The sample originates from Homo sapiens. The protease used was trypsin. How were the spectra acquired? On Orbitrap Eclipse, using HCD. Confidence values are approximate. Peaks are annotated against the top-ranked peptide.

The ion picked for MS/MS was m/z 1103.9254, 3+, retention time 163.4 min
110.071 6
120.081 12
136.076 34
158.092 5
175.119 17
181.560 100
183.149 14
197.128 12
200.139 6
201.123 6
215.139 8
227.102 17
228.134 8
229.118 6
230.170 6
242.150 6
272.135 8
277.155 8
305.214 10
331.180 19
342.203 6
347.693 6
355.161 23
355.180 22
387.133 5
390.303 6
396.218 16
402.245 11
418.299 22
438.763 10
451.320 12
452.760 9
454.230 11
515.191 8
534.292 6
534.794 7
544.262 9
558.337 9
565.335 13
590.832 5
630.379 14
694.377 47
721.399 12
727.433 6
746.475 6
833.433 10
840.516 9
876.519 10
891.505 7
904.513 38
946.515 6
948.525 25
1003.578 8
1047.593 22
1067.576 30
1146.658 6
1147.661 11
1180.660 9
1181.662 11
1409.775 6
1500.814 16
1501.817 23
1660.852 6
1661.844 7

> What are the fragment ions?
imm. Y (136.076); y1-NH3 (158.092); y1 (175.119); int GGI (228.134); y2-NH3 (272.135); whole tag (305.214); int LVE (342.203); int PEQ (355.161); int C[+57.0215]PE (387.133); a1 (390.303); y3 (402.245); b1 (418.299); int PEQV (454.230); int QC[+57.0215]PE (515.191); y5 (558.337); b2 (565.335); b3-CH4SO (630.379); b3 (694.377); y6 (721.399); b4-CH4SO (727.433); b5-CH4SO (840.516); a5 (876.519); y8 (891.505); b5 (904.513); y9 (948.525); b6-CH4SO (1003.578); y10 (1047.593); b6 (1067.576); y11 (1146.658); b7 (1180.660); b7 isotope (1181.662); y14 (1500.814); y14 isotope (1501.817); y15 (1660.852); y15 isotope (1661.844)

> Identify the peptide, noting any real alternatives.
[+304.2071]-LM[+15.9949]EPIYLVEIQC[+57.0215]PEQVVGGIYGVLNR (confidence 0.99)

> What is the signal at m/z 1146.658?
m/z: 1146.658 | Ion: y11 | Description: the last 11 residues (VVGGIYGVLNR), charge 1+